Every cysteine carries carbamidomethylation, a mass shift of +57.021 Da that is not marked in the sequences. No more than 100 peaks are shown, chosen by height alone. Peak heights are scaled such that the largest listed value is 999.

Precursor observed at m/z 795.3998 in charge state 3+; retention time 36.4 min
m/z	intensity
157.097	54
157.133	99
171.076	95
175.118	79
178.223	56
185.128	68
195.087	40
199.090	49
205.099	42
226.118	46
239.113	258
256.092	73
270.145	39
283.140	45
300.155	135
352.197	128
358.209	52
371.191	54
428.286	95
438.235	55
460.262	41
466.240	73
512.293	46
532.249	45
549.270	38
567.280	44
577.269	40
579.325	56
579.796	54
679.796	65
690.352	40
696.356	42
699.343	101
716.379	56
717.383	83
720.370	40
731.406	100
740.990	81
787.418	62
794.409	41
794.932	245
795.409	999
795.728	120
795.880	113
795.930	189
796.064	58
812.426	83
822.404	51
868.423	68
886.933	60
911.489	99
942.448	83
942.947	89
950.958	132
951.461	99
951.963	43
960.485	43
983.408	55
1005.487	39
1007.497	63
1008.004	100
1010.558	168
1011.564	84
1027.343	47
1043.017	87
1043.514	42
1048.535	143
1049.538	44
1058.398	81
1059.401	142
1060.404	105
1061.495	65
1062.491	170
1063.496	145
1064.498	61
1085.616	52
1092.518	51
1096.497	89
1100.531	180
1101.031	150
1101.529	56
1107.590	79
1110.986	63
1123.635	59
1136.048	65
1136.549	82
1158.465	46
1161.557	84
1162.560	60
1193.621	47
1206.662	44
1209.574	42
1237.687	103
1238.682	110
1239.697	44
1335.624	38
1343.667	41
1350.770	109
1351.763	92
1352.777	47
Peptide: LADALQELRAQHEDQVEQYK
Match probability: 99%
PTMs: none
Elemental formula: C102H162N30O36
Monoisotopic mass: 2383.1768 Da
Matched intensity: 24%
Bonds covered: 10 of 19
Protein: Prelamin-A/C (LMNA, P02545)
Position in protein: 241-260
Species: Homo sapiens
Order not shown by the fragments: L8-R9, A10-V16, Q18-K20
Fragment annotation: 438.24 is y3+ | 567.28 is y4+ | 822.40 is y13++ | 886.93 is y14++ | 950.96 is y15++ | 1007.50 is y16++ | 1043.02 is y17++ | 1100.53 is y18++ | 1136.05 is y19++ | 185.13 is b2+ | 300.16 is b3+ | 371.19 is b4+ | 1010.56 is b9+ | 549.27 is y4-H2O+ | 942.45 is y15-NH3++ | 157.13 is a2+ | 942.95 is y15-NH3++ isotope | 951.46 is y15++ isotope | 951.96 is y15++ 2nd isotope | 1008.00 is y16++ isotope | 1011.56 is b9+ isotope | 1043.51 is y17++ isotope | 1101.03 is y18++ isotope | 1101.53 is y18++ 2nd isotope | 1136.55 is y19++ isotope

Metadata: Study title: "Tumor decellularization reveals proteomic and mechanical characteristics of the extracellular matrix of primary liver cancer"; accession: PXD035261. Sample origin: Homo sapiens. The sample was digested using trypsin. Precursors were fragmented using HCD; instrument: Orbitrap Fusion Lumos.